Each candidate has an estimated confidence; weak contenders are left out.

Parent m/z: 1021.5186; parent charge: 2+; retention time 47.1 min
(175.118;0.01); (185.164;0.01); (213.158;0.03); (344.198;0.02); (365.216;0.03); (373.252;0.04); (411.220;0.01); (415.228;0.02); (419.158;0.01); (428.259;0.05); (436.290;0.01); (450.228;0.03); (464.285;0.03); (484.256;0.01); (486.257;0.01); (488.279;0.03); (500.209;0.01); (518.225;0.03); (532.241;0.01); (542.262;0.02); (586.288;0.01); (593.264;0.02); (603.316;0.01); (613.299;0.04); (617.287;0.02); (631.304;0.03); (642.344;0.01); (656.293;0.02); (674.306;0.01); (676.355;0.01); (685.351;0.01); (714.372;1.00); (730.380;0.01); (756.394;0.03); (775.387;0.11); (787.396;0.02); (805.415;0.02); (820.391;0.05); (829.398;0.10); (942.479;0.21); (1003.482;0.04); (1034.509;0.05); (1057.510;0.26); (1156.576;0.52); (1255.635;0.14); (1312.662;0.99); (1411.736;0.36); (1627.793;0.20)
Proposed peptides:
1. VIMASEVGVVDIDPEDVVR (99%)
Mods: none
Molecular formula: C88H148N22O31S
Bond coverage: 14 of 18
Annotated peaks:
m/z 175.118: y1
m/z 373.252: y3
m/z 488.279: y4
m/z 714.372: y6
m/z 829.398: y7
m/z 942.479: y8
m/z 1057.510: y9
m/z 1156.576: y10
m/z 1255.635: y11
m/z 1312.662: y12
m/z 1411.736: y13
m/z 1627.793: y15
m/z 213.158: b2
m/z 344.198: b3
m/z 631.304: b6
m/z 730.380: b7
m/z 787.396: b8
m/z 484.256: b5-H2O
m/z 613.299: b6-H2O
m/z 185.164: a2
m/z 603.316: a6
m/z 419.158: MASE internal
Further peaks fit a co-eluting peptide: VPPAVPGIM(+15.99)FLSGGQSEM(+15.99)EATLNLNSMNK (3+), giving b4 365.216, b5 464.285, y5 593.264, y7 820.391

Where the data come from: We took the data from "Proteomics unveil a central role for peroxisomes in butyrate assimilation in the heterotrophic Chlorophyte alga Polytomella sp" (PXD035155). Sample origin: Polytomella sp. SAG 198.80. Experimental condition: strain: SAG 198.80; material: cells; medium: HAP medium with acetate (1 gC/L); time: exponential growth phase. Proteins were cut into peptides with trypsin. Data were collected on Q Exactive HF.